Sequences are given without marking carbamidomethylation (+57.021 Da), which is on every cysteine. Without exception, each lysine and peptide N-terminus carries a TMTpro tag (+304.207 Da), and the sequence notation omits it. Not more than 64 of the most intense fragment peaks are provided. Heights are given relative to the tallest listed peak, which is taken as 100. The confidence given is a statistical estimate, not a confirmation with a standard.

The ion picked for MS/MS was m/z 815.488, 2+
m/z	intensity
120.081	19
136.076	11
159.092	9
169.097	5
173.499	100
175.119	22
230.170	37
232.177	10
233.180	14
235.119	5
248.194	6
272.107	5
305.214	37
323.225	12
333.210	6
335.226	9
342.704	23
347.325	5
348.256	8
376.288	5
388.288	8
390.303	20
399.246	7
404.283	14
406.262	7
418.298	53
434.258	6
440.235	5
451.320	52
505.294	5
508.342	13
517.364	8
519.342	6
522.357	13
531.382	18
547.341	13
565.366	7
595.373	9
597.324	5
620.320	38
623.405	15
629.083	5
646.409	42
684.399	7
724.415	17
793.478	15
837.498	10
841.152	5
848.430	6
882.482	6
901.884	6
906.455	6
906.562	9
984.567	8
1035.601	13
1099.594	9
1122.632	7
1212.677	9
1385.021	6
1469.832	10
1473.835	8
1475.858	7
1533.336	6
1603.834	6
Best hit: LIDFLESGK (99%)
Modifications: only the fixed ones
Molecular formula: C63[13C]14H126N12[15N]4O21
Calculated monoisotopic mass: 1628.9635 Da
Backbone bonds with an ion: 8 of 8
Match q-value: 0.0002
Measured neutral mass: 1628.961 Da
Residues whose order the peaks leave open: none
Annotated peaks: b1 418.298 | y1 451.320 | b3 646.409 | tag ion 305.214 | a1 390.303 | immonium F 120.081 | b2 531.382 | y4 724.415 | b4 793.478 | b6 1035.601 | y2 508.342 | y5 837.498 | y7 1099.594 | b5 906.562 | y3 595.373 | y8 1212.677 | y6 984.567 | b7 1122.632

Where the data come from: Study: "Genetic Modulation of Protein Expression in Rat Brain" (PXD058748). Sample: Rattus norvegicus. Digestion was done with trypsin. Mass spectrometer: Orbitrap Fusion. Fragmentation method: HCD.